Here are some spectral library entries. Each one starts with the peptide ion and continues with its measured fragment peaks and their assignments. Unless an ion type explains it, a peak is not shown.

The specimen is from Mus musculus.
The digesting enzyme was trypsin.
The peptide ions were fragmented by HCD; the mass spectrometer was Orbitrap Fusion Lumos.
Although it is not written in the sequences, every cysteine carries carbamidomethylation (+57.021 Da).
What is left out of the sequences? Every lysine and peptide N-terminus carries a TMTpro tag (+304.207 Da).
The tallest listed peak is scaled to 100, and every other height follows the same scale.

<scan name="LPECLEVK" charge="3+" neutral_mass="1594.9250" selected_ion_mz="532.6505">
<masses>102.055 201.123 215.139 227.103 229.118 243.134 246.127 274.122 305.214 331.214 387.133 390.303 418.298 451.320 550.389 616.399 644.394 661.422 679.432 776.430 792.514 804.424 917.512 1046.552</masses>
<heights>7 4 6 4 5 8 7 3 14 7 7 12 100 83 50 4 42 12 30 9 5 37 3 4</heights>
<assignment>"E immonium" "int. EV-28" "int. LE-28" "int. PE" "int. EV" "int. LE" "int. CL-28" "int. CL" "tag ion" "y3-18^2+" "int. PEC" "a1" "b1" "y1" "y2" "a3" "b3" "y3-18" "y3" "a4" "y4" "b4" "b5" "b6"</assignment>
</scan>
Assignment confidence: 99%

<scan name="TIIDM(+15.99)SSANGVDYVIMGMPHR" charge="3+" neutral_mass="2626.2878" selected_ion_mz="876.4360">
<masses>110.071 136.076 172.071 175.119 229.118 235.119 263.070 279.098 295.151 305.214 376.153 386.166 392.203 406.262 409.231 491.353 501.336 519.346 540.272 597.292 632.430 728.333 747.459 830.493 841.417 894.490 917.522 940.486 981.525 1050.546 1068.557 1075.593 1103.549 1139.594 1218.577 1317.643 1374.665 1488.703</masses>
<heights>9 19 12 34 10 19 17 7 11 11 9 7 33 29 58 7 11 81 13 64 81 72 100 14 87 36 11 44 19 10 18 7 48 12 86 13 27 15</heights>
<assignment>"H immonium" "Y immonium" "int. NG" "y1" "int. ID" "int. PH" "int. DM(+15.99)" "int. DY" "y2-17" "tag ion" "int. IDM(+15.99)" "int. NGVD" "y3-17" "b1" "y3" "a2" "b2-18" "b2" "y4" "y5" "b3" "y6" "b4" "b5-64" "y7" "b5" "b6-64" "y8" "b6" "b7-18" "b7" "b8-64" "y9" "b8" "y10" "y11" "y12" "y13"</assignment>
</scan>
Assignment confidence: 99%

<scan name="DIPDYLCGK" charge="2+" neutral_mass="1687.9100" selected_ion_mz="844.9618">
<masses>305.215 420.242 451.320 505.331 508.342 533.326 668.373 745.404 781.455 908.472 944.516 1156.603</masses>
<heights>17 100 15 11 22 41 21 19 12 8 8 18</heights>
<assignment>"tag ion" "b1" "y1" "a2" "y2" "b2" "y3" "b4" "y4" "b5" "y5" "y7"</assignment>
</scan>
Assignment confidence: 99%

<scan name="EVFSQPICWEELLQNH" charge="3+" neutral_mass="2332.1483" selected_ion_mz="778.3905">
<masses>101.071 110.071 120.081 156.077 159.092 183.149 198.087 211.144 216.098 252.110 253.094 270.120 305.214 316.130 319.122 347.117 371.174 380.167 381.151 398.178 434.257 445.174 476.161 505.330 511.264 515.315 533.326 605.204 624.346 652.401 680.394 739.434 749.416 753.389 767.427 815.339 864.426 867.485 877.476 882.431 895.484 1068.510 1069.512 1105.621 1211.515 1228.535</masses>
<heights>9 12 58 28 18 63 6 16 12 7 7 33 8 10 17 13 24 11 26 13 53 8 12 12 29 6 99 14 15 11 65 6 29 8 35 6 7 22 37 12 100 11 12 15 12 12</heights>
<assignment>"Q immonium" "H immonium" "F immonium" "y1" "W immonium" "int. PI-28" "int. SQ-18" "int. PI" "int. SQ" "y2-18" "y2-17" "y2" "tag ion" "int. WE" "int. CW-28" "int. CW" "int. PIC" "y3-18" "y3-17" "y3" "b1" "int. WEE" "int. CWE" "a2" "y4" "b2-18" "b2" "int. CWEE" "y5" "a3" "b3" "a4" "b4-18" "y6" "b4" "int. PICWEE" "y7-18" "a5" "b5-18" "y7" "b5" "y8" "y8 M+1" "b7" "y9-17" "y9"</assignment>
</scan>
Assignment confidence: 99%